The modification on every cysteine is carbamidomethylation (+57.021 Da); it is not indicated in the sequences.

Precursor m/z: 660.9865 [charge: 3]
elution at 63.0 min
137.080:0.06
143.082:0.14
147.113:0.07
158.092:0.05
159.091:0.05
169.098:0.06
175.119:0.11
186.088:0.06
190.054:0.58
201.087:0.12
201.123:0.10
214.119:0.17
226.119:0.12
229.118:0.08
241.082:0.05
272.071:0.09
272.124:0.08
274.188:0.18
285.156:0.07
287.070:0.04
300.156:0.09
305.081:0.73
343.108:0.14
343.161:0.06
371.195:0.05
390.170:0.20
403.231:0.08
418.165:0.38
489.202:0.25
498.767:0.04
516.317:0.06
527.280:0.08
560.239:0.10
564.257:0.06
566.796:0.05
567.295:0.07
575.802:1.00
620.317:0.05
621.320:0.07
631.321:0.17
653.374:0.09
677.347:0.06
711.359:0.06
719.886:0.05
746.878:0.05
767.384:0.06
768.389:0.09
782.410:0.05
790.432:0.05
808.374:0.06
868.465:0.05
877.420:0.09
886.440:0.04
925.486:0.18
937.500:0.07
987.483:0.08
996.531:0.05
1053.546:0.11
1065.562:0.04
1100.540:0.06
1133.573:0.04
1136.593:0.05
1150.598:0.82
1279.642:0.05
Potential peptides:
1. [Acetyl]-M[Oxidation]DLAAAAEPGAGSQHLEVR: 99%
Theoretical neutral mass: 1979.9371 Da | Intensity explained: 81% | Bond coverage: 16 of 18 | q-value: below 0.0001 | Protein: DNA replication licensing factor MCM6 (MCM6, Q14566) | Location: 1-19 | Organism: Homo sapiens
Annotation:
137.080:0.06 n/a
143.082:0.14 internal-AA
147.113:0.07 n/a
158.092:0.05 y1-NH3+
159.091:0.05 n/a
169.098:0.06 n/a
175.119:0.11 y1+
186.088:0.06 n/a
190.054:0.58 b1+
201.087:0.12 internal-AE
201.123:0.10 internal-DL-CO
214.119:0.17 internal-AAA
226.119:0.12 internal-PGA
229.118:0.08 internal-DL
241.082:0.05 b2-CH4SO+
272.071:0.09 n/a
272.124:0.08 internal-AAE
274.188:0.18 y2+
285.156:0.07 internal-AAAA
287.070:0.04 b2-H2O+
300.156:0.09 internal-DLA
305.081:0.73 b2+
343.108:0.14 n/a
343.161:0.06 internal-AAAE
371.195:0.05 internal-DLAA
390.170:0.20 a3+
403.231:0.08 y3+
418.165:0.38 b3+
489.202:0.25 b4+
498.767:0.04 y9++
516.317:0.06 y4+
527.280:0.08 y10++
560.239:0.10 b5+
564.257:0.06 n/a
566.796:0.05 y11-H2O++
567.295:0.07 y11-NH3++
575.802:1.00 y11++
620.317:0.05 n/a
621.320:0.07 n/a
631.321:0.17 y12-H2O++
653.374:0.09 y5+
677.347:0.06 n/a
711.359:0.06 y14++
719.886:0.05 n/a
746.878:0.05 y15++
767.384:0.06 n/a
768.389:0.09 n/a
782.410:0.05 n/a
790.432:0.05 n/a
808.374:0.06 n/a
868.465:0.05 y7+
877.420:0.09 n/a
886.440:0.04 n/a
925.486:0.18 y8+
937.500:0.07 n/a
987.483:0.08 n/a
996.531:0.05 y9+
1053.546:0.11 y10+
1065.562:0.04 n/a
1100.540:0.06 n/a
1133.573:0.04 y11-NH3+
1136.593:0.05 n/a
1150.598:0.82 y11+
1279.642:0.05 y12+
Likely also present: NAAQFLLSTNDK, 2+, precursor 661.34. Ions: y1+ 147.11, b2+ 186.09, y6+ 677.35, y7+ 790.43, y8+ 937.50, y9+ 1065.56, y10+ 1136.59

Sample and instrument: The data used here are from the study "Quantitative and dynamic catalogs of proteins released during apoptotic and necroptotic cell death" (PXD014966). The origin of the sample is Homo sapiens. Conditions of this sample: time: 7 h; method: label-free. Cleavage enzyme: trypsin. Peptide fragmentation: HCD.